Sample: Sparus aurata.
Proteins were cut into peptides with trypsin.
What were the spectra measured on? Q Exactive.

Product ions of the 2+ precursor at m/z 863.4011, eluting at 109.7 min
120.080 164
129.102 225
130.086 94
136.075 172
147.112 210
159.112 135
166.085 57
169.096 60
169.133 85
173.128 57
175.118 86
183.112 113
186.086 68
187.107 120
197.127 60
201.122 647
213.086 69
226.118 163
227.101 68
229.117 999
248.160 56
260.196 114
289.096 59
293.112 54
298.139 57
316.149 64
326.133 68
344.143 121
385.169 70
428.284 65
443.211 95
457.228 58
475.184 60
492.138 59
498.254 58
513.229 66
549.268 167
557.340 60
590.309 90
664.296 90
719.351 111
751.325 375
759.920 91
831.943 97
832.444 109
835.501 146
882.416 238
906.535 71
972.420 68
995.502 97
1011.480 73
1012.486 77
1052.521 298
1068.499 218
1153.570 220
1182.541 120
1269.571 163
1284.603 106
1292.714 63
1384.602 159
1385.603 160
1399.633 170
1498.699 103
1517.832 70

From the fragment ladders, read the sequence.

The neutral mass is 1724.788 Da for the 2+ precursor at m/z 863.4011.

y ladder, read from the C-terminal end, beginning with water plus a proton (19.018):
y1 147.112: +128.094 = K
y2 260.196: +113.084 = L/I
y4 549.268: +289.072 = a mass that would fit C(+57.02) + E
y5 664.296: +115.028 = D
y6 751.325: +87.029 = S
y8 1011.480: +260.155 = a mass that would fit F + L/I
y9 1068.499: +57.019 = G
y10 1182.541: +114.042 = N
y11 1269.571: +87.030 = S
y12 1384.602: +115.031 = D
Final y -> MH+: 341.19 = a gap (residues unknown)

b series (read from the N-terminus; start 1.007, a proton):
b2 229.117: +228.110 = a mass that would fit D + L/I, or E + V, or M + P
b4 457.228: +228.111 = a mass that would fit D + L/I, or E + V, or M + P

b 229.117 plus y 1384.602 differs from the neutral mass plus two protons by 113.08 = L/I

Sequence with mass gaps: <gap 228.110>LDSNG<gap 260.155>SD<gap 289.072>LK. L is written for L/I.

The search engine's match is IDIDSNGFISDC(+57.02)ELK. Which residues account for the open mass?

- ID: calculated 228.111, observed 228.110
- FI: calculated 260.152, observed 260.155
- C(+57.02)E: calculated 289.073, observed 289.072
The whole peptide comes to 1724.793 Da, against 1724.788 measured.

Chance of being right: 0.99
Assigned peaks:
| m/z | ion |
|---|---|
| 229.117 | b2 |
| 201.122 | a2 |
| 751.325 | y6 |
| 129.102 | y1-18 |
| 1068.499 | y9 |
| 147.112 | y1 |
| 549.268 | y4 |
| 120.080 | imm F |
| 1269.571 | y11 |
| 1385.603 | y12 M+1 |
| 1384.602 | y12 |
| 344.143 | int DID |
| 1182.541 | y10 |
| 260.196 | y2 |
| 130.086 | y1-17 |
| 664.296 | y5 |
| 1012.486 | y8 M+1 |
| 1011.480 | y8 |
| 316.149 | int IDS |
| 492.138 | int SDC(+57.02)E |
| 457.228 | b4 |
| 298.139 | int IDS-18 |